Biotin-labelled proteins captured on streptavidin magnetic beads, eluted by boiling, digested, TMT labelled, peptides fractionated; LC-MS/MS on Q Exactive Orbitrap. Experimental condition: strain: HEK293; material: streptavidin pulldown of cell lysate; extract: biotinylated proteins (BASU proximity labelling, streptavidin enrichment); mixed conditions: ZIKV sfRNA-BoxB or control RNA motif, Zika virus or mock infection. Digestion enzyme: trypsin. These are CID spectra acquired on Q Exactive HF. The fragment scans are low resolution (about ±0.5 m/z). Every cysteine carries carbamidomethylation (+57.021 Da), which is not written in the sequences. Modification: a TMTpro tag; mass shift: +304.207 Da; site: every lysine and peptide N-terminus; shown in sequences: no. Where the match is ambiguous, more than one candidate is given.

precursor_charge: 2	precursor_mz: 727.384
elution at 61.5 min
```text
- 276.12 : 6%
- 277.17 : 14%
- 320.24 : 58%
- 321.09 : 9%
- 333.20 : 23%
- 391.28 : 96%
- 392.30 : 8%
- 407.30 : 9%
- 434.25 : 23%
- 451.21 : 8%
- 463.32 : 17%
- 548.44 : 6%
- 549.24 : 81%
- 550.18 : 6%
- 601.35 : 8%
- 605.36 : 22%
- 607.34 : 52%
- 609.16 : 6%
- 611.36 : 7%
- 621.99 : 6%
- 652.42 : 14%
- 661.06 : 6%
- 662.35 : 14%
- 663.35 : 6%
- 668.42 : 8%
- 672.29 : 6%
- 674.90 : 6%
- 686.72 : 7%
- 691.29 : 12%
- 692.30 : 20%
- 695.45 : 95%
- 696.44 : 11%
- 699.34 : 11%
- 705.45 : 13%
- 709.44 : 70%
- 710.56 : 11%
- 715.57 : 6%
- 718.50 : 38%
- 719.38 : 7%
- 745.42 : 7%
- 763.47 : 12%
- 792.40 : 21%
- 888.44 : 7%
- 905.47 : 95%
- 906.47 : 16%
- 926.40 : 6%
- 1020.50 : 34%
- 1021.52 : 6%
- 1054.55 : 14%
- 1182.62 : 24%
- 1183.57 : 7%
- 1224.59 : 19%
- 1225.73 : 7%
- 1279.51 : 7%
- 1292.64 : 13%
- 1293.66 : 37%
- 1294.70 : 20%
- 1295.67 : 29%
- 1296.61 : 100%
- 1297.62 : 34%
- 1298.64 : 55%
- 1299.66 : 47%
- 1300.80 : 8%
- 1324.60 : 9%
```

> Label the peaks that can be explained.
691.29 is y5, 792.40 is y6 +T, 905.47 is y7 +I, 1020.50 is y8 +D, 434.25 is b1 +E, 549.24 is b2 +D, 662.35 is b3 +I, 763.47 is b4 +T, 926.40 is b5 +Y, 1054.55 is b6 +Q, 1182.62 is b7 +Q, 1279.51 is b8 +P, 888.44 is y7-NH3, 745.42 is b4-H2O, 718.50 is precursor-H2O(2+), 550.18 is b2+i, 663.35 is b3+i, 906.47 is y7+i, 1021.52 is y8+i, 1183.57 is b7+i

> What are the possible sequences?
EDITYQQPR
Match confidence: near certain